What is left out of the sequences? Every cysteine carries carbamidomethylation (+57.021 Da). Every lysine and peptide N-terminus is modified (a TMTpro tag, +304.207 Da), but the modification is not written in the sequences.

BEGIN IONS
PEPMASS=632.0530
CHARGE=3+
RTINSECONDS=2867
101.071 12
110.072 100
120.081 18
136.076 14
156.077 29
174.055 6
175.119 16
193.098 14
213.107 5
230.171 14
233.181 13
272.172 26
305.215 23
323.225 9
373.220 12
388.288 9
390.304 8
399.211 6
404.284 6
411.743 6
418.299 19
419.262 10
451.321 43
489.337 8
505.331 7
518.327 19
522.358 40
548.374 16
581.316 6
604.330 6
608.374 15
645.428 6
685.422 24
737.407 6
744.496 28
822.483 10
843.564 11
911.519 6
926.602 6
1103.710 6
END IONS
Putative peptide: NVLLVTQHYAK
Posterior probability: 99%
Modified residues: only the fixed ones | Elemental formula: C75[13C]14H146N18[15N]4O22 | Precursor mass error: +2.0 ppm | Intensity explained: 55% | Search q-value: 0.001 | From protein: Tyrosine-protein kinase SYK (SYK, P43405) | Taxon: Homo sapiens | Order not fixed by the main ion series: T6-Q7
Peak identities:
101.071 → imm Q
110.072 → imm H
136.076 → imm Y
305.215 → whole tag
411.743 → y4²⁺
419.262 → b1
451.321 → y1
505.331 → y2-NH3
518.327 → b2
522.358 → y2
685.422 → y3
744.496 → b4
822.483 → y4
843.564 → b5
926.602 → b6-H2O

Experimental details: The biological material was derived from Homo sapiens. Conditions of this sample: material: cells; health: childhood B cell precursor acute lymphoblastic leukemia; extract: soluble protein after heat treatment; fraction: 55. Peptides were generated by digestion with trypsin. Acquisition: HCD on Q Exactive HF.